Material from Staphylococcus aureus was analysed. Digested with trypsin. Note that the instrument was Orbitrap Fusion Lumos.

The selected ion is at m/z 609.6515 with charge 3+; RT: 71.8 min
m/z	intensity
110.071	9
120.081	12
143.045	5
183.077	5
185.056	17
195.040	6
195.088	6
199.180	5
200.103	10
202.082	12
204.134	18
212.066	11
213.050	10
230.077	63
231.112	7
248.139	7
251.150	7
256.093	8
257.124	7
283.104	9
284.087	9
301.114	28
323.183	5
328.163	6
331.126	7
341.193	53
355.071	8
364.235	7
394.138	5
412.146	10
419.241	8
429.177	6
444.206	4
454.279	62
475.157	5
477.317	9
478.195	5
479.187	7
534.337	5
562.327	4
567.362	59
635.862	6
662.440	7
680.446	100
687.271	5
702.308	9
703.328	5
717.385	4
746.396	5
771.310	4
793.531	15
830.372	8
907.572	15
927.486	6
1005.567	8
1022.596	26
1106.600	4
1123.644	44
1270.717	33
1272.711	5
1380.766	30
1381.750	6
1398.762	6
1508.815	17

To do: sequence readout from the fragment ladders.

Precursor m/z = 609.6515, charge = 3+, neutral mass = 1825.933 Da.

y ions in order from the C-terminus, measured from water plus a proton (19.018):
y2 204.134: +185.116 = a gap that fits G + K (order open)
y3 341.193: +137.059 = H
y4 454.279: +113.086 = L/I
y5 567.362: +113.083 = L/I
y6 680.446: +113.084 = L/I
y7 793.531: +113.085 = L/I
y8 907.572: +114.041 = N
y9 1022.596: +115.024 = D
y10 1123.644: +101.048 = T
y11 1270.717: +147.073 = F
Remainder from the last y ion to MH+: 556.22 = a gap, not read here

b series, N-terminal residue first, counted from a proton (1.007):
b2 230.077: +229.070 = a gap that fits D + N (order open)
b3 301.114: +71.037 = A
b4 429.177: +128.063 = Q

The complement of y 1270.717 lies 128.05 from b 429.177: Q

Partial sequence: <229.070>AQQFTDNLLLLH<185.116>. I and L are not distinguished.

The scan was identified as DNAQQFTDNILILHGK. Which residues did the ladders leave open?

- DN: calculated 229.070, observed 229.070
- GK: calculated 185.116, observed 185.116
Peptide mass: 1825.932 Da (calculated).

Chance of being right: 99%
Annotated peaks:
y6: 680.446
b2: 230.077
y4: 454.279
y5: 567.362
y3: 341.193
y10: 1123.644
y11: 1270.717
y12-H2O: 1380.766
b3: 301.114
y9: 1022.596
y2: 204.134
y13-H2O: 1508.815
y8: 907.572
y7: 793.531
imm(F): 120.081
a2: 202.082
b2-H2O: 212.066
b4-NH3: 412.146
b2-NH3: 213.050
internal AQ: 200.103
imm(H): 110.071
b3-H2O: 283.104
internal LILH: 477.317
b3-NH3: 284.087
y9-NH3: 1005.567
internal QQ: 257.124
internal ILH: 364.235
internal TDN: 331.126
internal LH: 251.150
y11²⁺: 635.862
y12-NH3: 1381.750
b4: 429.177
internal HG: 195.088
internal AQQ: 328.163
y3-H2O: 323.183
internal FTDN: 478.195
b6-NH3: 687.271
y10²⁺: 562.327
internal TDNI: 444.206